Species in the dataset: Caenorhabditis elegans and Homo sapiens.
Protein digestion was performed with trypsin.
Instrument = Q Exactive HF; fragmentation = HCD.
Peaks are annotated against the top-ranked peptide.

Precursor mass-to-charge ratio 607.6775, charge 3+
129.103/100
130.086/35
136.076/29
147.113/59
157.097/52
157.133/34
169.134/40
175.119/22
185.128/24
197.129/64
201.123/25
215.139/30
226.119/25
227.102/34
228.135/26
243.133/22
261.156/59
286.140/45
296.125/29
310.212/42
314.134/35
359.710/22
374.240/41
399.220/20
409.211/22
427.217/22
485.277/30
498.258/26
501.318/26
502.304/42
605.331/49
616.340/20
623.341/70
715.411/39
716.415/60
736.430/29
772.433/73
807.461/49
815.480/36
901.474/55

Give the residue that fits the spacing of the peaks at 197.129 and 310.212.
Observed 113.083, residue mass 113.084, matched to leucine or isoleucine (L/I).

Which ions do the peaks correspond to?
129.103 [y1-H2O], 130.086 [y1-NH3], 147.113 [y1], 157.133 [LA-CO internal], 169.134 [a2], 185.128 [LA internal], 197.129 [b2], 201.123 [SL internal], 215.139 [LE-CO internal], 227.102 [PE internal], 228.135 [VQ internal], 243.133 [LE internal], 261.156 [y2], 296.125 [PES-H2O internal], 310.212 [b3], 314.134 [PES internal], 374.240 [y3], 427.217 [LPES internal], 485.277 [y4-NH3], 498.258 [PESLA internal], 502.304 [y4], 605.331 [b6-H2O], 623.341 [b6], 715.411 [y6], 736.430 [b7], 772.433 [y7], 807.461 [b8], 901.474 [y8]

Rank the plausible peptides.
  PVLPESLALEGNVQLNK	99%

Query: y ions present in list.
y1, y2, y3, y4, y6, y7 and y8.

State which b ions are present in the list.
b2, b3, b6, b7 and b8.

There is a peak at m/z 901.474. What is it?
The annotation at m/z 901.474 is y8, which stands for the last 8 residues (EGNVQLNK), charge 1+.

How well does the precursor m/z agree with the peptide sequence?
Calculated m/z 607.6754 implies an error of +3.5 ppm.